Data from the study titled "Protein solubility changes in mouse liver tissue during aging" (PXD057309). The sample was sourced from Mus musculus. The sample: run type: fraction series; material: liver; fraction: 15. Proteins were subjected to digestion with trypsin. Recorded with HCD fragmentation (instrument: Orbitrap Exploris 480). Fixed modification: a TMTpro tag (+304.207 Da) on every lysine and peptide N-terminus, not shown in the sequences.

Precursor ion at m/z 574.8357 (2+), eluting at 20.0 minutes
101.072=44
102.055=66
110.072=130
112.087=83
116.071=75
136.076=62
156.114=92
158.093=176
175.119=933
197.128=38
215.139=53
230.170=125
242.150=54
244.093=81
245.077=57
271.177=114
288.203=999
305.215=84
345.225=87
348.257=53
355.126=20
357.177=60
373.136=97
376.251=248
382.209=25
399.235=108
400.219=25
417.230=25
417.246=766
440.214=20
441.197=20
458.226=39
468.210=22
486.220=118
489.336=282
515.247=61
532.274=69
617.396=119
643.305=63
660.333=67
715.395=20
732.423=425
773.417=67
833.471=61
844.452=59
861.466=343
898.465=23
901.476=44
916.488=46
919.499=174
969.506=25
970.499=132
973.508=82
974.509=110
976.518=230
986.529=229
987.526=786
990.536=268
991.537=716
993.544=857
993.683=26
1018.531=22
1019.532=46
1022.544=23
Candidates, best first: {"ALQDELR": 0.90, "AIQDEIR": 0.10}
I/L variants: identical fragment masses.
Mods: only the fixed ones
Molecular formula: C43[13C]7H86N12[15N]2O16
Monoisotopic mass: 1147.6522 Da
Mass error: +4.1 ppm
Matched intensity: 55%
Backbone bonds with an ion: 6 of 6
Residues whose order the peaks leave open: none
Matched peaks for the first candidate:
175.119  y1+
288.203  y2+
417.246  y3+
532.274  y4+
660.333  y5+
773.417  y6+
376.251  b1+
489.336  b2+
617.396  b3+
732.423  b4+
861.466  b5+
158.093  y1-NH3+
271.177  y2-NH3+
399.235  y3-H2O+
400.219  y3-NH3+
515.247  y4-NH3+
643.305  y5-NH3+
715.395  b4-NH3+
348.257  a1+
833.471  a5+
242.150  int. LQ
244.093  int. QD
245.077  int. DE
355.126  int. QDE-H2O
357.177  int. LQD
373.136  int. QDE
486.220  int. LQDE
101.072  immonium Q
102.055  immonium E
112.087  immonium R-NH3
305.215  cleaved tag